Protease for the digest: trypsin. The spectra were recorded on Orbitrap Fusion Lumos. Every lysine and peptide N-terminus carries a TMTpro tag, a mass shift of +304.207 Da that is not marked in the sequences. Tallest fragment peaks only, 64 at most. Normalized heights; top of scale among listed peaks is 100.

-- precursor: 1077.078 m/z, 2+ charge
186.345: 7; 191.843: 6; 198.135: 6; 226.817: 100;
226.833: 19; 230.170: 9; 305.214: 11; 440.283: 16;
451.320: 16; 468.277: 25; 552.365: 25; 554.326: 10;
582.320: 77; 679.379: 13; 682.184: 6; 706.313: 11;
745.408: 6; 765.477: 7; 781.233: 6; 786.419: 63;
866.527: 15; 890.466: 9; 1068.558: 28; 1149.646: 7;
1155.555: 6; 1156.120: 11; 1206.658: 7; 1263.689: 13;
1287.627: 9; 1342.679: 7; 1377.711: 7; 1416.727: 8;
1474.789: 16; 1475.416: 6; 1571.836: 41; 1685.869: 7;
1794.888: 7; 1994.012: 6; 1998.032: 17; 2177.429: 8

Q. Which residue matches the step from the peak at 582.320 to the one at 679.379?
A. The spacing of 97.059 matches proline (P), whose residue mass is 97.053.

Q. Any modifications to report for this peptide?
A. Modifications to report: none.

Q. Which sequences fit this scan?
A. YNPPNGGPADTNVTK (confidence 99%)

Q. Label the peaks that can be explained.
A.
* 582.32 = b2+
* 786.42 = y13++
* 1571.84 = y13+
* 1068.56 = precursor-NH3++
* 552.37 = y2+
* 468.28 = b1+
* 440.28 = a1+
* 1474.79 = y12+
* 451.32 = y1+
* 866.53 = y5+
* 1263.69 = y10+
* 679.38 = b3+
* 305.21 = tag ion
* 554.33 = a2+
* 890.47 = b5+
* 1287.63 = b10+
* 1149.65 = y8+
* 765.48 = y4+
* 1685.87 = y14+
* 1377.71 = y11+
* 1206.66 = y9+

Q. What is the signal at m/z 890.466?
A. The m/z 890.466 peak is b5+, meaning the first 5 residues (YNPPN), charge 1+.